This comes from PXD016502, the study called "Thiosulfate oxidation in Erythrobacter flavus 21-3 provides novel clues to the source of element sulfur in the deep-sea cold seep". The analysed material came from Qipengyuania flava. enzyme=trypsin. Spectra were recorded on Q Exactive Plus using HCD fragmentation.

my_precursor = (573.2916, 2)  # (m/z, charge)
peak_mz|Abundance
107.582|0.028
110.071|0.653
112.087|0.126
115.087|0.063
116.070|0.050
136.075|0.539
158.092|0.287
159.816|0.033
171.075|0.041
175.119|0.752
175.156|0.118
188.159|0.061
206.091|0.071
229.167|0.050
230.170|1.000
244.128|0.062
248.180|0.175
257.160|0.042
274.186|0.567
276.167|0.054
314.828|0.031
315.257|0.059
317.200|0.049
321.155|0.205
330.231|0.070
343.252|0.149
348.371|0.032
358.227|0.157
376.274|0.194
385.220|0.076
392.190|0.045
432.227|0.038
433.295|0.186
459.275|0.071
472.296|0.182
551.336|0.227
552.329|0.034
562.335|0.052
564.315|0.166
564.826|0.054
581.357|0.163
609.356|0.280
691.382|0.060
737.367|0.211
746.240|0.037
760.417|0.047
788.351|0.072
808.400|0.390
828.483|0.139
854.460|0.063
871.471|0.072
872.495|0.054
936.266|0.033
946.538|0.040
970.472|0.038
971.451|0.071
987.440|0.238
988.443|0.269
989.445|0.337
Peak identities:
y(1)	175.119
y(6)	788.351
b(1)	358.227
b(2)	459.275
b(4)	737.367
b(5)	808.400
b(6)	971.451
y(1)-NH3	158.092
y(2)-NH3	321.155
y(3)-NH3	392.190
a(1)	330.231
immonium R-NH3	112.087
immonium Y	136.075
whole tag	230.170
Best candidate: (tmt)-QTDYAYR (prob. 95%)
Molecular formula: C48[13C]4H77N12[15N]O16; Mass error: -2.6 ppm; Intensity explained: 42%; Neutral mass: 1144.569 Da; Order taken from the database: D3-Y4